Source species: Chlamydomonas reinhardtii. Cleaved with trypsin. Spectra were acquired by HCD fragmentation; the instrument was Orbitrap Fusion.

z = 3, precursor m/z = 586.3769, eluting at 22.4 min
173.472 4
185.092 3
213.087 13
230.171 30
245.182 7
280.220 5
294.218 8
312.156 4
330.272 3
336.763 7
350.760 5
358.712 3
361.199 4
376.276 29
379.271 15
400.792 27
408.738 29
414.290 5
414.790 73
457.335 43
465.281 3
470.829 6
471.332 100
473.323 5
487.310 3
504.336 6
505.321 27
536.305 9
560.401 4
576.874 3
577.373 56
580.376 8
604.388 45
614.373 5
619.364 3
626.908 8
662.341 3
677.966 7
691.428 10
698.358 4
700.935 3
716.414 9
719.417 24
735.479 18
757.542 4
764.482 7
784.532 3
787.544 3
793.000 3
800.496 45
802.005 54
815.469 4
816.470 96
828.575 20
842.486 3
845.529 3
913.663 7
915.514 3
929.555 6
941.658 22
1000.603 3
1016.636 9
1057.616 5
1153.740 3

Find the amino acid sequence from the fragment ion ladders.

The precursor is at m/z 586.3769, its charge is 3+, and its neutral mass is 1756.109 Da.

The y series goes from the C-terminus, and its starting value is water plus a proton (19.018):
y1 376.276: +357.258 = K(+229.16)
y2 505.321: +129.045 = E
y3 604.388: +99.067 = V
y4 719.417: +115.029 = D
y5 816.470: +97.053 = P
y6 929.555: +113.085 = L/I
y ion 1057.616: +128.061 = tentatively Q, or A + G, order unknown
Gap from the last y ion to MH+: 699.50 = tentatively K(+229.16) + L/I, after taking off the terminal +229.16, order unknown

b series from the N-terminal end, starting value H+ (1.007):
b ion 757.542: +756.535 = a gap that this step does not resolve
b ion 828.575: +71.033 = A
b ion 941.658: +113.083 = L/I
b ion 1153.740: +212.082 = tentatively D + P, order unknown
Subtracting water and the last b ion from MH+: 585.37 = a gap that this step does not resolve

Across the two ladders, b 757.542 to the complement of y 1057.616: 57.03 = G

What the steps support is {699.50}GALPDVEK[TMT6plex]; they leave the rest open. L = Leu or Ile.

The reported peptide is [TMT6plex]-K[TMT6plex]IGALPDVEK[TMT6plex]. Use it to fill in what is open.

[TMT6plex]-K[TMT6plex]I weighs 699.505, for the gap of 699.50.
Peptide mass: 1756.107 Da (calculated).

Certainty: 0.99
Interpreted peaks: y1 = 376.276 | y2 = 505.321 | y3 = 604.388 | y4 = 719.417 | y5 = 816.470 | y5++ = 408.738 | y6 = 929.555 | y6++ = 465.281 | y8 = 1057.616 | b1++ = 294.218 | b2++ = 350.760 | b3 = 757.542 | b3++ = 379.271 | b4 = 828.575 | b4++ = 414.790 | b5 = 941.658 | b5++ = 471.332 | b7 = 1153.740 | b7++ = 577.373 | b8++ = 626.908 | b9++ = 691.428 | y2-H2O = 487.310 | a5 = 913.663 | precursor-H2O+++ = 580.376 | int(PD-CO) = 185.092 | int(PD) = 213.087 | int(PDV) = 312.156 | cleaved tag = 230.171